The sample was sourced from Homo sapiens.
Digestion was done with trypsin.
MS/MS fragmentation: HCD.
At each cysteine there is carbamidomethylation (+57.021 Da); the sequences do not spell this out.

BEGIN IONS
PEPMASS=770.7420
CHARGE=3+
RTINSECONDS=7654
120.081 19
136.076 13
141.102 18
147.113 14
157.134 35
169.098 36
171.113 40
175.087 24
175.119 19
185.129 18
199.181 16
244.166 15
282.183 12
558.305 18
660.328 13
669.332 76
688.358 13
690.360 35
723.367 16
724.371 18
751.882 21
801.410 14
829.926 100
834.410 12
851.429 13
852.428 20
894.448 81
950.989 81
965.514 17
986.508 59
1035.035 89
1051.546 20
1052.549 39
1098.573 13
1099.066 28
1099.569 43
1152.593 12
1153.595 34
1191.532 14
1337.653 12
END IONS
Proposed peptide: LGAPALEGVQQMPGFPEGSLRR
P(correct): 99%
Other contenders: none
Molecular formula: C101H164N30O30S | Theoretical neutral mass: 2309.1950 Da | Matched intensity: 65% | Organism: Homo sapiens | Neutral mass: 2309.204 Da | Order not fixed by the main ion series: Q10-M12, P13-R21
Interpreted peaks: {"y1": 175.119, "y10++": 558.305, "y13++": 751.882, "y14++": 801.410, "y15++": 829.926, "y16++": 894.448, "y17++": 950.989, "y18++": 986.508, "y19++": 1035.035, "y19+++": 690.360, "y21++": 1099.066, "b2": 171.113, "y10-NH3": 1098.573, "internal AP-CO": 141.102, "internal AL-CO": 157.134, "internal AP": 169.098, "internal AL": 185.129, "internal PAL": 282.183, "Imm-F": 120.081, "y21++ M+1": 1099.569}